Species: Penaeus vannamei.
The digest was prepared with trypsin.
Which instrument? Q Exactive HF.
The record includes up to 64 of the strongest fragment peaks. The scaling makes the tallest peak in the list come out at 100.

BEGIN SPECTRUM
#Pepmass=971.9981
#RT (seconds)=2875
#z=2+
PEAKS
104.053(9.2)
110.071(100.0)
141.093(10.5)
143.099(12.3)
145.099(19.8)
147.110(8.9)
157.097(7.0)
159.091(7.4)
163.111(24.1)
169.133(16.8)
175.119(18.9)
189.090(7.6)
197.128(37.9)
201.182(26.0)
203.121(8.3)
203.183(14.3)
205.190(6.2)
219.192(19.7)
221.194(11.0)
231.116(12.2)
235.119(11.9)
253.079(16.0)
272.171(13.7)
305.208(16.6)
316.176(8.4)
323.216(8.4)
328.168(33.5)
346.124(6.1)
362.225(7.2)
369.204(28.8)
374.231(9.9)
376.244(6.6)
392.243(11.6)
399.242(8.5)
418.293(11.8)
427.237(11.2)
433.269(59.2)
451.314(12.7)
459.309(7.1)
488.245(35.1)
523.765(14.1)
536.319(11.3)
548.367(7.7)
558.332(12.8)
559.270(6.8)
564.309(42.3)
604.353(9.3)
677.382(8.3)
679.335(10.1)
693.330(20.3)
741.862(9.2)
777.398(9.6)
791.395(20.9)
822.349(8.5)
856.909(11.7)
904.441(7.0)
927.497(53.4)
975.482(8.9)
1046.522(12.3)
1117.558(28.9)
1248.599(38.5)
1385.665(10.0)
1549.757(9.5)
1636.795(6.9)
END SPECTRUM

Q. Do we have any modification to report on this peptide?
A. Yes, as follows: an iTRAQ 8-plex tag on the N-terminus.

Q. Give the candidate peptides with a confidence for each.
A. (+304.21)-QMPENAAAMHPVMVL
Reliability: 99%

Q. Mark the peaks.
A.
H immonium: 110.071
b1: 433.269
b2: 564.309
b9: 1248.599
internal PVM: 328.168
b8: 1117.558
b12^2: 791.395
b10^2: 693.330
y5: 558.332
b7: 1046.522
b13^2: 856.909
a2: 536.319
internal PVMV: 427.237
b10: 1385.665
M immonium: 104.053
b11^2: 741.862
b6: 975.482
b5: 904.441